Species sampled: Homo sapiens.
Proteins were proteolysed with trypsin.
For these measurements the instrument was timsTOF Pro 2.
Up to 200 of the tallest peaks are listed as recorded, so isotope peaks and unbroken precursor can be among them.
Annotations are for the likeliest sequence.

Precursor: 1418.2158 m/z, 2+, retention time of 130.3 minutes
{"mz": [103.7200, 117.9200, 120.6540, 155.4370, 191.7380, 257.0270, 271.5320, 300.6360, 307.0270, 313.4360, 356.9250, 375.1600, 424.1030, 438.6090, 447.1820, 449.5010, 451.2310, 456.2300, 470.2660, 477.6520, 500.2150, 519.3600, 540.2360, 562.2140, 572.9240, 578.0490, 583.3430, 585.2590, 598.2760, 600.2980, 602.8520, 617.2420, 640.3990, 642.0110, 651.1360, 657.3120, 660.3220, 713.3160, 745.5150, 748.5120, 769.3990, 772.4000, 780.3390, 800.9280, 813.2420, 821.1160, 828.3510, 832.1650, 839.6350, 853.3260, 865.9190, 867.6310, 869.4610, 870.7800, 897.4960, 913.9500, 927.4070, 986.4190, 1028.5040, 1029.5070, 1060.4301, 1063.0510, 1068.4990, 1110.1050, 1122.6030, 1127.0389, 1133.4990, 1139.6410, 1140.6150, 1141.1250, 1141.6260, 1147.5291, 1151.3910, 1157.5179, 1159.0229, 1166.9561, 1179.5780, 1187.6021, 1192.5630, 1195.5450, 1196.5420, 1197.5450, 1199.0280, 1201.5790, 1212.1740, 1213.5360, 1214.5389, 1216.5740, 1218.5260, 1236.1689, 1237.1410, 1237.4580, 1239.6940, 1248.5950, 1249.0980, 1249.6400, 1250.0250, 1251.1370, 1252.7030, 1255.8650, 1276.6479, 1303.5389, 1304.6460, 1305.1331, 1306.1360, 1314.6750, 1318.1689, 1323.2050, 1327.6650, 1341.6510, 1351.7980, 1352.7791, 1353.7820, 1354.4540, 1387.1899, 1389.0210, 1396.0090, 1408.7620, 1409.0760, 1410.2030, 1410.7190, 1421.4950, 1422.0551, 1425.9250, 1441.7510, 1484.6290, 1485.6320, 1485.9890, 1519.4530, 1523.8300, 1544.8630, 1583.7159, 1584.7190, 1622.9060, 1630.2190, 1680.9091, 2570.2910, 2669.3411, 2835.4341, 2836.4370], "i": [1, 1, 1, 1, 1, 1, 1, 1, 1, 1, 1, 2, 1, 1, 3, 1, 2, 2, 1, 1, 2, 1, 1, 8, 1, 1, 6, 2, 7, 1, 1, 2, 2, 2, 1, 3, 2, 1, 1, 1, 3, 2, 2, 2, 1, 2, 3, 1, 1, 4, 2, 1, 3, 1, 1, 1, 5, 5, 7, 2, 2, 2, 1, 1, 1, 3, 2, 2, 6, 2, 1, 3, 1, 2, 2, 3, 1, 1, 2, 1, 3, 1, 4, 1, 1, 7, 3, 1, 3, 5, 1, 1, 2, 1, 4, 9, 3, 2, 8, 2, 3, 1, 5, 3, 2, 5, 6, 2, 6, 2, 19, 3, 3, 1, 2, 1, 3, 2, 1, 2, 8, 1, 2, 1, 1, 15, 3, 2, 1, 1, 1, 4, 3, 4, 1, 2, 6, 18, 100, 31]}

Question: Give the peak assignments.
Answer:
583.3430 b5
598.2760 y5
713.3160 y6
769.3990 b7
828.3510 y7
897.4960 b8
927.4070 y8
1122.6030 b10-NH3
1127.0389 y21^2
1139.6410 b10
1195.5450 y11-H2O
1213.5360 y11
1214.5389 y11 iso1
1249.6400 b23^2
1252.7030 b11
1276.6479 b24-NH3^2
1304.6460 y24^2
1351.7980 b12
1484.6290 y14
1485.6320 y14 iso1
1523.8300 b14
1583.7159 y15
1584.7190 y15 iso1
1622.9060 b15
2835.4341 precursor
2836.4370 precursor iso1

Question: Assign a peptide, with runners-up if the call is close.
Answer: NIILEEGKEILVGDVGQTVDDPYATF (confidence 99%)

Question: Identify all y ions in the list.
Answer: y5, y6, y7, y8, y11, y14, y15, y21 and y24.